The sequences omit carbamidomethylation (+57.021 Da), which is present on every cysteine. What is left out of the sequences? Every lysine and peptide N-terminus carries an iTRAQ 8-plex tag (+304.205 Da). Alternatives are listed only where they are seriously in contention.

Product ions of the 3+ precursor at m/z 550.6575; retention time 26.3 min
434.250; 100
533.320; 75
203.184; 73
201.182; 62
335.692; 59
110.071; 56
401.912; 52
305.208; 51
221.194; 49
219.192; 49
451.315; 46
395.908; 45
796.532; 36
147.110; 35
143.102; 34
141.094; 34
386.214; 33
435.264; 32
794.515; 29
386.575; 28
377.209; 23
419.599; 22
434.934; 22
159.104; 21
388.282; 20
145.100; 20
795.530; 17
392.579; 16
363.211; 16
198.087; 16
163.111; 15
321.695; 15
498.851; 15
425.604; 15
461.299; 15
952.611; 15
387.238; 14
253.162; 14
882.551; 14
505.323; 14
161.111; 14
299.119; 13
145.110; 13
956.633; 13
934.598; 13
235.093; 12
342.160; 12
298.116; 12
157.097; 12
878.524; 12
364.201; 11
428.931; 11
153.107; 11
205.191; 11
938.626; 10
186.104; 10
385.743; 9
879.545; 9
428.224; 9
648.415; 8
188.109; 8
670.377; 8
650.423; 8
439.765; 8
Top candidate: EVHTKVISE
Certainty: 0.95
Next best: n/a
Modified residues: only the fixed ones | Monoisotopic mass: 1648.9609 Da | Bonds covered: 5 of 8 | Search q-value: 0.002 | Specificity: one end was not made by the enzyme | Order taken from the database: K5-I7, S8-E9
Interpreted peaks: 110.07 -> imm H, 235.09 -> y2, 305.21 -> tag ion, 335.69 -> b3^2+, 377.21 -> b4-H2O^2+, 386.21 -> b4^2+, 434.25 -> b1, 505.32 -> a2, 533.32 -> b2, 670.38 -> b3, 879.55 -> y5

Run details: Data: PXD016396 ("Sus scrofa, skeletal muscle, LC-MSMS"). In terms of species, the sample is from Sus scrofa domesticus. Conditions of this sample: run type: fraction series; strain: Duroc x Landrace x Large White crossbred; material: longissimus dorsi skeletal muscle; multiplexed diets: control (1.31% lysine), lysine deficiency (0.83% lysine), lysine rescue, pooled reference; fraction: 8. The proteins were cleaved with trypsin. The fragmentation method was HCD, and the measurements were made on Orbitrap Fusion.